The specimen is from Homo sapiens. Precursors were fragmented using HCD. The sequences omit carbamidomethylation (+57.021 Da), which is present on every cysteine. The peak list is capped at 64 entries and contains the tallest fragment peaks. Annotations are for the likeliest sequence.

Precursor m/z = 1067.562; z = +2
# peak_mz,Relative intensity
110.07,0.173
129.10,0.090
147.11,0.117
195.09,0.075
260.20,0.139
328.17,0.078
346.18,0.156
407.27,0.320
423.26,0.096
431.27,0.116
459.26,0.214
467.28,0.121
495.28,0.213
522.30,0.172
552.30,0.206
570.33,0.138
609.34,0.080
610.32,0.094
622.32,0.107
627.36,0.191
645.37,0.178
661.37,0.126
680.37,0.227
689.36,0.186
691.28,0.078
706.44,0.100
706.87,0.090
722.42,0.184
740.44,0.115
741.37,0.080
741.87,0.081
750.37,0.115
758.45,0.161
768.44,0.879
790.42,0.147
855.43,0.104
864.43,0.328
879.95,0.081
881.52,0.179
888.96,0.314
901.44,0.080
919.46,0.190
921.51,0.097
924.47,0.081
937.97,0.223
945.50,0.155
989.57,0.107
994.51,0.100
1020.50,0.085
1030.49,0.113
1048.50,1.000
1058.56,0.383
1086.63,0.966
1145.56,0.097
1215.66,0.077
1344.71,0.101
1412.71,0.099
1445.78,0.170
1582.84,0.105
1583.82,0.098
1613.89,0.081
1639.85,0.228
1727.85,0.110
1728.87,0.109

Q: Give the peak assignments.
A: 147.11 (y1 +K); 260.20 (y2 +L); 407.27 (y3 +F); 522.30 (y4 +D); 722.42 (y6 +SL); 989.57 (y9 +PGL); 1086.63 (y10 +P); 1215.66 (y11 +E); 1344.71 (y12 +E); 1445.78 (y13 +T); 1582.84 (y14 +H); 1639.85 (y15 +G); 888.96 (y16++ +H); 945.50 (y17++ +L); 495.28 (b4); 552.30 (b5 +G); 689.36 (b6 +H); 790.42 (b7 +T); 919.46 (b8 +E); 1048.50 (b9 +E); 1145.56 (b10 +P); 1412.71 (b13 +PGL); 706.87 (b13++); 750.37 (b14++ +S); 1727.85 (b16 +LD); 864.43 (b16++); 937.97 (b17++ +F); 994.51 (b18++ +L); 129.10 (y1-H2O); 879.95 (y16-H2O++); 901.44 (b8-H2O); 1030.49 (b9-H2O); 741.37 (b14-H2O++); 855.43 (b16-H2O++); 467.28 (a4); 661.37 (a6); 1020.50 (a9); 1058.56 (precursor-H2O++); 195.09 (int(HG)); 110.07 (Imm-H); 741.87 (b14-H2O++ isotope)

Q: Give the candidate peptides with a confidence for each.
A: {"MLLHGHTEEPPGLSLDFLK": 0.99}

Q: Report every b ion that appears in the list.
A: b4, b5, b6, b7, b8, b9, b10, b13, b14, b16, b17 and b18.

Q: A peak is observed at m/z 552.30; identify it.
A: For m/z 552.30, the assignment is b5: the first 5 residues (MLLHG), charge 1+.

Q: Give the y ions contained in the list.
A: y1, y2, y3, y4, y6, y9, y10, y11, y12, y13, y14, y15, y16 and y17.

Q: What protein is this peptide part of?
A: 5-hydroxytryptamine receptor 2C (HTR2C, P28335), residues 247 to 265.